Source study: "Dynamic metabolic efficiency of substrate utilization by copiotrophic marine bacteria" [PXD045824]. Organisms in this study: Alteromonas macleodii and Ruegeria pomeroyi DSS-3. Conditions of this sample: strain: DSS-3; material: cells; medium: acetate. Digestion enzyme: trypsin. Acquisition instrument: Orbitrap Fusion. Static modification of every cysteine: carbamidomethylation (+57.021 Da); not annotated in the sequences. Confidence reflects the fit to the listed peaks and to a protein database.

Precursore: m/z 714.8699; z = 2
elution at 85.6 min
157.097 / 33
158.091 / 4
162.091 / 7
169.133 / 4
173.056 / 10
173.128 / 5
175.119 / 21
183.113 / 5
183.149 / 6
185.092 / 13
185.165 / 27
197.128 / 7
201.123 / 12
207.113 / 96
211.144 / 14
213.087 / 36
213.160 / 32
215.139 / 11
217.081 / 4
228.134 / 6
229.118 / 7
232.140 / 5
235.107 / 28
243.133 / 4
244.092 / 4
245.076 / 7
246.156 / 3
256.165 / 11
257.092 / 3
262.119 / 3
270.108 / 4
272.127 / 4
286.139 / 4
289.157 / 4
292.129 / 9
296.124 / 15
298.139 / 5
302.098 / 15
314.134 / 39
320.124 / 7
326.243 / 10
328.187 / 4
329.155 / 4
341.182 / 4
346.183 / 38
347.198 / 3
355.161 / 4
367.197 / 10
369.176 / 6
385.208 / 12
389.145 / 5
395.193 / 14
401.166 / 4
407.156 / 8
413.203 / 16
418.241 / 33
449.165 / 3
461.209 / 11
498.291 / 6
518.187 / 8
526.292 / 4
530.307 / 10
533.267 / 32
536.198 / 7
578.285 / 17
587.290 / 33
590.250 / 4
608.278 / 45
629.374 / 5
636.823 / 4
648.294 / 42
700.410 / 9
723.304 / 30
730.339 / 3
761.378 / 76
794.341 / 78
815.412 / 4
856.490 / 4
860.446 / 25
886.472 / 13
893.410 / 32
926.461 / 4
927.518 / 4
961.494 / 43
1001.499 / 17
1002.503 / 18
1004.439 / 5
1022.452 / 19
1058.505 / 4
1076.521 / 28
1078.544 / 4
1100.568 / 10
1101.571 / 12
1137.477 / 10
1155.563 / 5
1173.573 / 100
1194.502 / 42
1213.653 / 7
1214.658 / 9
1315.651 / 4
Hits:
* GVVPDTVLDDATAR - near certain, 99%
Molecular formula: C60H101N17O23; Calculated mass: 1427.7256 Da; Precursor mass error: -0.3 ppm; Bonds covered: 11 of 13; Measured neutral mass: 1427.725 Da; Order not shown by the fragments: G1-V2, A11-T12
Identified fragments:
157.097: b2
158.091: y1-NH3
175.119: y1
246.156: y2
256.165: b3
296.124: internal PDT-H2O
302.098: internal DDA
314.134: internal PDT
328.187: internal VLD
413.203: internal VPDT
418.241: y4
533.267: y5
578.285: y11-H2O²⁺
587.290: y11²⁺
636.823: y12²⁺
648.294: y6
761.378: y7
860.446: y8
961.494: y9
1058.505: y10-H2O
1076.521: y10
1155.563: y11-H2O
1173.573: y11
Further peaks fit a co-eluting peptide: SFGDEVADFDNGR, charge 2, m/z 714.80; its peaks: y2 232.140, b2 235.107, b3 292.129, y3 346.183, b4 407.156, y4 461.209, b5 536.198, y5 608.278, y6 723.304, y7 794.341, y8 893.410, y9 1022.452, y10 1137.477, y11 1194.502